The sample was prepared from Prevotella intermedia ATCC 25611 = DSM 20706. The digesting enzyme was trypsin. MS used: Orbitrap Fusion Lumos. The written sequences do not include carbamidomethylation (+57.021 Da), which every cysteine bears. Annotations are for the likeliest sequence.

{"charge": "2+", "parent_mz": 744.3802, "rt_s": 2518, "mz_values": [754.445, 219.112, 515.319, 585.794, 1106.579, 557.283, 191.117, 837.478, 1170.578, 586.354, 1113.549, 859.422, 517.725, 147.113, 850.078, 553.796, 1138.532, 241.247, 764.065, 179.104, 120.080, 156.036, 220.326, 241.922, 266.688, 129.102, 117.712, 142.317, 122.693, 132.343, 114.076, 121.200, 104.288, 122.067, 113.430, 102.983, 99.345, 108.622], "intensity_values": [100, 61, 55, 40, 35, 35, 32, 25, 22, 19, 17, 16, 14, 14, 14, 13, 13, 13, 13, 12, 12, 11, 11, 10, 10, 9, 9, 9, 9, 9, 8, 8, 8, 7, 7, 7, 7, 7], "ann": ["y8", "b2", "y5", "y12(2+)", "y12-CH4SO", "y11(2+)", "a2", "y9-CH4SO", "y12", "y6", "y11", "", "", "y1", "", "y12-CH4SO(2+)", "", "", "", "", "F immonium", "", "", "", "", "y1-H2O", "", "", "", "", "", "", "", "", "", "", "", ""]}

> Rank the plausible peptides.
AFVGPDM[Oxidation]PAAPTGLK
Assignment confidence: confident

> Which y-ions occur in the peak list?
y1, y5, y6, y8, y11 and y12.

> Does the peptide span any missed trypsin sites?
It has none.

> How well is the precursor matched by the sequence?
That is an error of -2.1 ppm, since the calculated m/z is 744.3818.